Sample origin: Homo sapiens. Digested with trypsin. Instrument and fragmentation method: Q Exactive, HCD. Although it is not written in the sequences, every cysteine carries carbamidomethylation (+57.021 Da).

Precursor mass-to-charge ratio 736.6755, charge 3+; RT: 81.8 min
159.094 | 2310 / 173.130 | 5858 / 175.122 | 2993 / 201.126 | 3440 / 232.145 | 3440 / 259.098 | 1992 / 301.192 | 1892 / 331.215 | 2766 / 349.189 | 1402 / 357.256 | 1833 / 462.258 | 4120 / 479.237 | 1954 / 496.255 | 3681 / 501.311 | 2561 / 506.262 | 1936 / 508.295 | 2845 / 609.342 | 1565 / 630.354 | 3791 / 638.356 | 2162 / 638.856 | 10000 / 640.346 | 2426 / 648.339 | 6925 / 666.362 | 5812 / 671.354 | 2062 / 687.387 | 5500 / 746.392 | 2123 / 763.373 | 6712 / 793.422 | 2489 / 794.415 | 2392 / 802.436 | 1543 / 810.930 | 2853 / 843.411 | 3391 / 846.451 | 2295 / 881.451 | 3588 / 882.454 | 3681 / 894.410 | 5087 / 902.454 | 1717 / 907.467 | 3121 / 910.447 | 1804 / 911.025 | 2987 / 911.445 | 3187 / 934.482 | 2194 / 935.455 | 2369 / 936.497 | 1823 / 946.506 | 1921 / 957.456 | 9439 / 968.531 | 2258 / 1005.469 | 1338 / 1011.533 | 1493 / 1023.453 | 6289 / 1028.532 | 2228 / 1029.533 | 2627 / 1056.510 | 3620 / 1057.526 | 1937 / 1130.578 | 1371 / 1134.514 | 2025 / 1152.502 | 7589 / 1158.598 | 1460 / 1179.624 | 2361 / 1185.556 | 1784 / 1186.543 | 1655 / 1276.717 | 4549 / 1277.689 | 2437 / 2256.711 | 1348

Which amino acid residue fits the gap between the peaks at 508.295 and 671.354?
The gap equals 163.059 and corresponds to tyrosine (Y), which has a residue mass of 163.063.

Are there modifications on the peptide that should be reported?
None to report.

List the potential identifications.
SLHGLYGDNVEEMDWMVGR, 99%

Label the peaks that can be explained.
175.122 is y1 | 232.145 is y2 | 331.215 is y3 | 462.258 is y4 | 648.339 is y5 | 763.373 is y6 | 894.410 is y7 | 1023.453 is y8 | 1152.502 is y9 | 201.126 is b2 | 508.295 is b5 | 671.354 is b6 | 843.411 is b8 | 957.456 is b9 | 479.237 is b9^2+ | 1056.510 is b10 | 1185.556 is b11 | 173.130 is a2 | 1028.532 is a10 | 159.094 is immonium W | 1029.533 is a10 isotope

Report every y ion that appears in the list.
y1, y2, y3, y4, y5, y6, y7, y8 and y9.

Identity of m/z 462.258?
The signal at m/z 462.258 corresponds to y4, namely the last 4 residues (MVGR), charge 1+.

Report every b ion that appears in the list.
b2, b5, b6, b8, b9, b10 and b11.